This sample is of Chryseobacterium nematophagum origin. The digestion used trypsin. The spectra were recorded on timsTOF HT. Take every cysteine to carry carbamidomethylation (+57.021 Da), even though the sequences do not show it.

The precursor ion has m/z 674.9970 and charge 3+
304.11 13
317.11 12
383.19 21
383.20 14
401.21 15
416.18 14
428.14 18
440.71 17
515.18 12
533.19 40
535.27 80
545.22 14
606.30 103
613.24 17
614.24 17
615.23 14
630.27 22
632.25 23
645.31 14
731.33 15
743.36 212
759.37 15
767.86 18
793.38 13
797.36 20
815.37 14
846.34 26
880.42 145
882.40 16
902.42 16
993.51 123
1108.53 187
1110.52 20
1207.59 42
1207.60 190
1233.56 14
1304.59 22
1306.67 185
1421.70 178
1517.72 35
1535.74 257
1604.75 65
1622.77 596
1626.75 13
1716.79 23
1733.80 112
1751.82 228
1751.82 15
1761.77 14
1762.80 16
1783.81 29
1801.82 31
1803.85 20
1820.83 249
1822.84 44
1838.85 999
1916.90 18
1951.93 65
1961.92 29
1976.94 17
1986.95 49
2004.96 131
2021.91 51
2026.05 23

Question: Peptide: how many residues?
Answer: 19 residues long.

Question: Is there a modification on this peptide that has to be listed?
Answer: Nope.

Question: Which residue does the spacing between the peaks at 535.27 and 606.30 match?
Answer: Gap of 71.03 observed, consistent with residue mass 71.04 for alanine (A).

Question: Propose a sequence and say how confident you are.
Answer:
* ALSESNDVVDIHHAGTAMR	99%

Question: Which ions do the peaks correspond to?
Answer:
y5: 535.27
y6 +A: 606.30
y7 +H: 743.36
y8 +H: 880.42
y8++: 440.71
y9 +I: 993.51
y10 +D: 1108.53
y11 +V: 1207.60
y12 +V: 1306.67
y13 +D: 1421.70
y14 +N: 1535.74
y15 +S: 1622.77
y16 +E: 1751.82
y17 +S: 1838.85
y18 +L: 1951.93
b4: 401.21
y14-H2O: 1517.72
y14-H2O++: 759.37
y15-H2O: 1604.75
y16-H2O: 1733.80
y17-H2O: 1820.83
b4-H2O: 383.19
internal-SES: 304.11
internal-SND: 317.11
internal-SNDV: 416.18

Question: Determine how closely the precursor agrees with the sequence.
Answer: The computed m/z is 674.9936; the error is therefore +5.1 ppm.

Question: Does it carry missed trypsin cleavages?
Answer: None were missed.

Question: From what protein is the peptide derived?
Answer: 3-phosphoshikimate 1-carboxyvinyltransferase (D1631_18045, A0A3M7TN36), residues 53 to 71 (other genes whose proteins hold it: 1).

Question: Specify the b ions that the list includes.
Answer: b4.